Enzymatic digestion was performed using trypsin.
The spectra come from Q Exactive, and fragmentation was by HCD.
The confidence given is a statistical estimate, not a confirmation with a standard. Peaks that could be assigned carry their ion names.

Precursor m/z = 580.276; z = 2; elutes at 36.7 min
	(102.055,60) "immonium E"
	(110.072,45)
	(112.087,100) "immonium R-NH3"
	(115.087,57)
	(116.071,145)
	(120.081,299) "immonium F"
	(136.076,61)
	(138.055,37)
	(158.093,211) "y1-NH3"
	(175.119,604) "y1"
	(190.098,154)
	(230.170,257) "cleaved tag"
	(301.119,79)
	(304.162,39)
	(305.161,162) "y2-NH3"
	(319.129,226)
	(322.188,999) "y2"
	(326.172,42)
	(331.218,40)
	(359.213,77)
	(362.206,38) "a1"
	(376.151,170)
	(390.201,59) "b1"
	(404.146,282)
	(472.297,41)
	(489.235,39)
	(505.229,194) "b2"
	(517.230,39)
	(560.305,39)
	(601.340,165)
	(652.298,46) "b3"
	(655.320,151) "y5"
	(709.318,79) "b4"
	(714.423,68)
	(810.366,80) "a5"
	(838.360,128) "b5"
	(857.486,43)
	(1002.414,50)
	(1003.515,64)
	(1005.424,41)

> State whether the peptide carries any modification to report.
Yes, the following: a TMT 6/10/11-plex tag on the N-terminus and carbamidomethylation on C1.

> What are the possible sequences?
1. (tmt)-C(cam)DFGEFR (confidence 99%)

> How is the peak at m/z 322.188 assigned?
m/z 322.188 corresponds to y2, i.e. the last 2 residues (FR), charge 1+.

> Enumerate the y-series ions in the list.
y1, y2 and y5.

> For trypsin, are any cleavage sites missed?
Zero.

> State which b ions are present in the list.
b1, b2, b3, b4 and b5.